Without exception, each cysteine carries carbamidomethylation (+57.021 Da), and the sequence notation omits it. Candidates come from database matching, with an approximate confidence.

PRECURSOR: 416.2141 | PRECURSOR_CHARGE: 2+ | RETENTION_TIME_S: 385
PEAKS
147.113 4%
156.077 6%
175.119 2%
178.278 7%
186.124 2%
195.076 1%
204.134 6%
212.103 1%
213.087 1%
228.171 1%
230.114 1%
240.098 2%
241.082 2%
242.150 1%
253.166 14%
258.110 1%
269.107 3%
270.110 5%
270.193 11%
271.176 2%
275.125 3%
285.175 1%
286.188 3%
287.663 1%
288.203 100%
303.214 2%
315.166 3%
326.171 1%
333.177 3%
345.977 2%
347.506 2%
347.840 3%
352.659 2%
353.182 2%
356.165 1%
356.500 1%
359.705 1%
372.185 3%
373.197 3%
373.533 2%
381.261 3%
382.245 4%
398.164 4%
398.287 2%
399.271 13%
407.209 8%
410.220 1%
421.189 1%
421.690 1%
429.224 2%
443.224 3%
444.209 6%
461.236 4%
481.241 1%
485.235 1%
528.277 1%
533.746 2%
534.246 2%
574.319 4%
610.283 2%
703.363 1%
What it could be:
  QEIQEGK 0.99
Modified residues: none
Molecular formula: C34H58N10O14
Calculated monoisotopic mass: 830.4134 Da
Explained intensity: 20%
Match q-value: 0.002
Order not fixed by the main ion series: none
Interpreted peaks:
- 147.113: y1
- 186.124: y2-H2O
- 204.134: y2
- 230.114: a2
- 240.098: b2-H2O
- 241.082: b2-NH3
- 258.110: b2
- 287.663: y5++
- 315.166: y3-H2O
- 333.177: y3
- 353.182: b3-H2O
- 407.209: prec-H2O++
- 443.224: y4-H2O
- 444.209: y4-NH3
- 461.236: y4
- 481.241: b4-H2O
- 574.319: y5
- 610.283: b5-H2O
- 703.363: y6

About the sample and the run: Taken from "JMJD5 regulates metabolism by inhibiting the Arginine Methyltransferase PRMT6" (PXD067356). The study's record names Homo sapiens and Mus musculus. The sample: genotype: JMJD5 catalytically dead mutant. Protein cleavage by trypsin. Spectra were acquired by HCD fragmentation; the instrument was Orbitrap Fusion Lumos.